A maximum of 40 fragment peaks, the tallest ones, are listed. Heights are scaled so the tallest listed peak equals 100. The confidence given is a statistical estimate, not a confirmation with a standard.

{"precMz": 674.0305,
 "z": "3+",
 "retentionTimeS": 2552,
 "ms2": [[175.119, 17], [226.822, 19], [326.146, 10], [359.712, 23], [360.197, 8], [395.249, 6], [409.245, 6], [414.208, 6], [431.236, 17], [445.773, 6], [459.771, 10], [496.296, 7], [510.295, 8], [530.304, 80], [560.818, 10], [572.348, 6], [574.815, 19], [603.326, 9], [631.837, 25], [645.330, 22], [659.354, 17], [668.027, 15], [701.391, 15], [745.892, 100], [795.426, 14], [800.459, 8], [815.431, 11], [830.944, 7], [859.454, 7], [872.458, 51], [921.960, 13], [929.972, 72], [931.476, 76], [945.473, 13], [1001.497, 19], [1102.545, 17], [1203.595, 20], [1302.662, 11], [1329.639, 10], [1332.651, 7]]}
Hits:
- [TMTpro]-RQEVTTEGGLDVAGQR | 99%
Error: +1.3 ppm
Explained intensity: 68%
Cleavages seen: 13 of 15
Neutral mass: 2019.070 Da
Order taken from the database: R1-E3
Fragment annotation:
175.12: y1
359.71: b3++
360.20: y3
409.25: b4++
414.21: y4-NH3
431.24: y4
459.77: b5++
510.30: b6++
530.30: y5
572.35: b2-NH3
574.82: b7++
603.33: b8++
631.84: b9++
645.33: y6
668.03: prec-H2O+++
701.39: b3-NH3
745.89: b11++
795.43: b12++
800.46: b4-NH3
815.43: y8
830.94: b13++
859.45: b14++
872.46: y9
1001.50: y10
1102.55: y11
1203.60: y12
1302.66: y13

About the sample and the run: The peptides result from digestion with trypsin. What were the spectra measured on? Orbitrap Fusion Lumos.